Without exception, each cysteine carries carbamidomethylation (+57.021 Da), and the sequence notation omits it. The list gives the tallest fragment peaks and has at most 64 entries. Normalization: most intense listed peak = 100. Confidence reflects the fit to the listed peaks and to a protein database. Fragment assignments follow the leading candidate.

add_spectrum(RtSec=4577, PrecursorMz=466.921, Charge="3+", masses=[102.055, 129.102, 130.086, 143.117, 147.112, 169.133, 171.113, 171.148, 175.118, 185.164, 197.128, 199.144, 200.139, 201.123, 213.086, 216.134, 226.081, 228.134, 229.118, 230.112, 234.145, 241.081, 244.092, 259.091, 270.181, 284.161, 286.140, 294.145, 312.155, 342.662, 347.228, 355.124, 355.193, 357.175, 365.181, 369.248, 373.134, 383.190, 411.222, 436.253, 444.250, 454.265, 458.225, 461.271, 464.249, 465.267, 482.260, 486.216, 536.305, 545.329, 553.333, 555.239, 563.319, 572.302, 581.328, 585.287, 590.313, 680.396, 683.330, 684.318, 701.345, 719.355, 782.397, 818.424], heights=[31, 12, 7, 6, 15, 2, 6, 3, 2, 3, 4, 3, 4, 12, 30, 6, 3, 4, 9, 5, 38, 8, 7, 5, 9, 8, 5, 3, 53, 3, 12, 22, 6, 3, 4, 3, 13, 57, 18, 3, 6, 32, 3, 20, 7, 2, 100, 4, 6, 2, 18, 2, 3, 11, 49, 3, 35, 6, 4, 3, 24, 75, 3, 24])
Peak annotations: 147.112 y(1) +K | 234.145 y(2) +S | 347.228 y(3) +L | 461.271 y(4) +N | 590.313 y(5) +E | 719.355 y(6) +E | 818.424 y(7) +V | 197.128 b(2) +VP | 312.155 b(3) +D | 411.222 b(4) +V | 482.260 b(5) +A | 581.328 b(6) +V | 680.396 b(7) +V | 129.102 y(1)-H2O | 130.086 y(1)-NH3 | 216.134 y(2)-H2O | 572.302 y(5)-H2O | 701.345 y(6)-H2O | 294.145 b(3)-H2O | 464.249 b(5)-H2O | 563.319 b(6)-H2O | 169.133 a(2) | 284.161 a(3) | 454.265 a(5) | 553.333 a(6) | 143.117 VA-CO internal | 171.113 VA internal | 171.148 VV-CO internal | 199.144 VV internal | 200.139 NL-CO internal | 201.123 LS internal | 213.086 PD internal | 226.081 EN-H2O internal | 228.134 NL internal | 229.118 VE internal | 241.081 EE-H2O internal | 244.092 EN internal | 259.091 EE internal | 270.181 VAV internal | 286.140 DVA internal | 355.124 EEN-H2O internal | 357.175 ENL internal | 369.248 VAVV internal | 373.134 EEN internal | 383.190 PDVA internal | 486.216 EENL internal | 102.055 imm. E
Proposed sequence: VPDVAVVEENLSK
Match probability: 99%
Modifications: none
Chemical formula: C61H103N15O22
Explained intensity: 93%
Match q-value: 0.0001
Measured neutral mass: 1397.741 Da
Stretches of unproven order: V1-P2

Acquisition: The sample comes from Marchantia polymorpha. Experimental condition: run type: fraction series; material: thallus with rhizoids; pooled conditions: Tak-1, Tak-2, Mpfer-1, Mpmri-1; extract: strong cation exchange fractionation; fraction: SCX fraction 5. Proteolysis was carried out with trypsin. The measurements used Q Exactive Plus as the mass spectrometer and HCD for fragmentation.